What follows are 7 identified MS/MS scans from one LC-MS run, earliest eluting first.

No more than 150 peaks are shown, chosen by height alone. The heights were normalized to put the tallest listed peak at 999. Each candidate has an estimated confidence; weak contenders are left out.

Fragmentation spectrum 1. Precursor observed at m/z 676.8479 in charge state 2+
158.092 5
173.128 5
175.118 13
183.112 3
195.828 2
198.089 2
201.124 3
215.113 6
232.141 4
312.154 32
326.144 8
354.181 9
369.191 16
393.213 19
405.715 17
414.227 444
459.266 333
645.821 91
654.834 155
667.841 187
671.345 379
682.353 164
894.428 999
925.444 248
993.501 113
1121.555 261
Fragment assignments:
mz,ion
175.118,y(1)
232.141,y(2)
459.266,y(4)
671.345,y(6)
414.227,y(7)²⁺
312.154,b(3)
682.353,b(6)
894.428,b(8)
993.501,b(9)
1121.555,b(10)
158.092,y(1)-NH3
215.113,y(2)-NH3
405.715,y(7)-NH3²⁺
925.444,y(8)-NH3
393.213,b(4)-H2O
183.112,a(2)
667.841,prec-H2O²⁺
173.128,int VT-CO
201.124,int VT
Top candidate: [Gln->pyro-Glu]-QVTVDRPDVQGR - almost certain, 99%
Error: -2.3 ppm | Observed mass: 1351.681 Da

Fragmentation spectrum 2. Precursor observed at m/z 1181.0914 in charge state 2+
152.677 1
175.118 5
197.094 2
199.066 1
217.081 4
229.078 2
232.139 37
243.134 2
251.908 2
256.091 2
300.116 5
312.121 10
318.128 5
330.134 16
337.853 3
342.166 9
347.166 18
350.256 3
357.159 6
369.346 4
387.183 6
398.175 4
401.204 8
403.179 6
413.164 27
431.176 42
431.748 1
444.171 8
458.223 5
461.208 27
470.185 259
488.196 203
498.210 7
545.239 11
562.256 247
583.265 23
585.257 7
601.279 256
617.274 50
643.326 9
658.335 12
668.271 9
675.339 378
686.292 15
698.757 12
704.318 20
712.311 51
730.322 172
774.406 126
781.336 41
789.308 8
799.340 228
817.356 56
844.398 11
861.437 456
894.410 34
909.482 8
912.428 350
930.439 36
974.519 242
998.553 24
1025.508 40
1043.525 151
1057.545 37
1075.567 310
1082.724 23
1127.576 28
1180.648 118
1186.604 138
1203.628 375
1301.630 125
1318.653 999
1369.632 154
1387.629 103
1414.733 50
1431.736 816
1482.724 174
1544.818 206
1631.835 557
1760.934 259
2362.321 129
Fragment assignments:
mz,ion
175.118,y(1)
232.139,y(2)
347.166,y(3)
461.208,y(4)
562.256,y(5)
675.339,y(6)
774.406,y(7)
861.437,y(8)
974.519,y(9)
1075.567,y(10)
1203.628,y(11)
1318.653,y(12)
1431.736,y(13)
1544.818,y(14)
431.176,b(4)
488.196,b(5)
601.279,b(6)
730.322,b(7)
817.356,b(8)
930.439,b(9)
1043.525,b(10)
1186.604,y(11)-NH3
1301.630,y(12)-NH3
312.121,b(3)-H2O
413.164,b(4)-H2O
470.185,b(5)-H2O
583.265,b(6)-H2O
712.311,b(7)-H2O
799.340,b(8)-H2O
912.428,b(9)-H2O
1025.508,b(10)-H2O
1369.632,b(13)-H2O
1482.724,b(14)-H2O
403.179,a(4)
217.081,int TD
243.134,int LE
300.116,int TDT-H2O
318.128,int TDT
387.183,int DTGL
458.223,int IDQT
Top candidate: [Acetyl]-ATDTGLESLIDQTISVITNDGR - almost certain, 99%
Error: -1.0 ppm | Observed mass: 2360.168 Da

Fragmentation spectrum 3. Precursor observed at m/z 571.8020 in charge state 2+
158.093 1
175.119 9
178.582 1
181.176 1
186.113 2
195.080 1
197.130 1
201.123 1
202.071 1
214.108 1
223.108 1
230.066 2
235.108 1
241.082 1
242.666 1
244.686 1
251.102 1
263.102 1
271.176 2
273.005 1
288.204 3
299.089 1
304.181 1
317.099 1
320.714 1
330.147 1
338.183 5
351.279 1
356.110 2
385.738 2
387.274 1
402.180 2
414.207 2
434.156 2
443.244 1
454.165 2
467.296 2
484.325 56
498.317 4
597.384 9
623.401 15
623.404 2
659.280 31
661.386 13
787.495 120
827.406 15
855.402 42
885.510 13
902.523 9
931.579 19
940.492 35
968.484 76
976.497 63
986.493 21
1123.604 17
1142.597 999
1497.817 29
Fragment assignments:
mz,ion
175.119,y(1)
288.204,y(2)
387.274,y(3)
484.325,y(4)
242.666,y(4)²⁺
320.714,y(5)²⁺
787.495,y(6)
902.523,y(7)
241.082,b(2)
356.110,b(3)
659.280,b(5)
330.147,b(5)²⁺
855.402,b(7)
968.484,b(8)
158.093,y(1)-NH3
271.176,y(2)-NH3
467.296,y(4)-NH3
623.401,y(5)-NH3
385.738,y(6)-NH3²⁺
827.406,a(7)
940.492,a(8)
1142.597,prec
Top candidate: [Gln->pyro-Glu]-QEDFRPVLR - almost certain, 99%
Error: +1.3 ppm | Observed mass: 1141.589 Da

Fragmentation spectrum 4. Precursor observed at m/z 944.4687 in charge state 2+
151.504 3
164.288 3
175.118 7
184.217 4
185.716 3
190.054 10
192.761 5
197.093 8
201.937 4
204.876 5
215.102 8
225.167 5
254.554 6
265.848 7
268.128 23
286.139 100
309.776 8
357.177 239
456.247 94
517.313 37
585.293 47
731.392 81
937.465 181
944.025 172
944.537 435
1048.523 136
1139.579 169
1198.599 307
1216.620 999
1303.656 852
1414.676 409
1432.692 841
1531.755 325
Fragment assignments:
mz,ion
175.118,y(1)
517.313,y(4)
731.392,y(6)
1048.523,y(9)
1216.620,y(11)
1303.656,y(12)
1432.692,y(13)
1531.755,y(14)
215.102,b(2)
286.139,b(3)
357.177,b(4)
456.247,b(5)
585.293,b(6)
1198.599,y(11)-H2O
1414.676,y(13)-H2O
197.093,b(2)-H2O
268.128,b(3)-H2O
Top candidate: [Acetyl]-ATAAVESPASTEVDQLTR - highly likely, 90%
Error: +0.4 ppm | Observed mass: 1886.923 Da

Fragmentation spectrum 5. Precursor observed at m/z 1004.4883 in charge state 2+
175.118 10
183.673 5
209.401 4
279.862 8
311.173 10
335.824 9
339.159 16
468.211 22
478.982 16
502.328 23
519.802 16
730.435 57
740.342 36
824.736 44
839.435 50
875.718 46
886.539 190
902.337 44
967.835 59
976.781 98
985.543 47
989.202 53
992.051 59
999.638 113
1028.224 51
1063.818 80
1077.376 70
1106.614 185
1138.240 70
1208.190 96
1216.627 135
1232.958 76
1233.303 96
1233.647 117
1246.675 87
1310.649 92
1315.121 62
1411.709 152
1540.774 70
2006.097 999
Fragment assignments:
mz,ion
175.118,y(1)
502.328,y(4)
730.435,y(6)
886.539,y(8)
1106.614,y(10)
1310.649,y(12)
1411.709,y(13)
1540.774,y(14)
339.159,b(3)
468.211,b(4)
902.337,b(8)
1246.675,y(12)-CH4SO
311.173,a(3)
Top candidate: [Gln->pyro-Glu]-QNLEETGM[Oxidation]GYGVEVTLIR - highly likely, 90%
Error: +0.1 ppm | Observed mass: 2006.962 Da

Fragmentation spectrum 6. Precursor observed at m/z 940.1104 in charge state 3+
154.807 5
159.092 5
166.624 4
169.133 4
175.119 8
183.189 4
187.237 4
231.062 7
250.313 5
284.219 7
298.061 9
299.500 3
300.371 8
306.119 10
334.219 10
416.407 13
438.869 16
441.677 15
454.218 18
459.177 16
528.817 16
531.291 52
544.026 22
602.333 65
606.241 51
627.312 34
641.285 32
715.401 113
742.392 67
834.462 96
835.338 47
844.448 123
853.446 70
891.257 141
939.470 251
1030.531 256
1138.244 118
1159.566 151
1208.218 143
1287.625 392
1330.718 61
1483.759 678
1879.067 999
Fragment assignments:
mz,ion
175.119,y(1)
531.291,y(4)
602.333,y(5)
715.401,y(6)
844.448,y(7)
1030.531,y(8)
1159.566,y(9)
1287.625,y(10)
1483.759,y(12)
742.392,y(12)²⁺
231.062,b(2)
459.177,b(4)
606.241,b(5)
159.092,Imm-W
Top candidate: DDIDFSQANDLTPVQEWELAENIR - highly likely, 90%
Error: +0.0 ppm | Observed mass: 2817.309 Da

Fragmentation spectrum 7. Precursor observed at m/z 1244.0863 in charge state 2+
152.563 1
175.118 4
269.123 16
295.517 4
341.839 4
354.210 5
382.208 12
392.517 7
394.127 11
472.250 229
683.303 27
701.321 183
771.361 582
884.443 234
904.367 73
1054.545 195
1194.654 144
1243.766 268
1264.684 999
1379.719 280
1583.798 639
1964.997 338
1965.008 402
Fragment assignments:
mz,ion
175.118,y(1)
472.250,y(4)
771.361,y(7)
884.443,y(8)
1054.545,y(10)
1264.684,y(12)
1379.719,y(13)
1583.798,y(15)
1965.008,y(19)
394.127,b(3)
904.367,b(8)
269.123,int PGN
382.208,int PGNL
Top candidate: DDYEPGNLGFDPLGLLPSDPAER - highly likely, 90%
Error: -0.8 ppm | Observed mass: 2486.158 Da

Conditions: Sample: Physcomitrium patens. enzyme=trypsin. MS/MS acquired on LTQ Orbitrap Velos.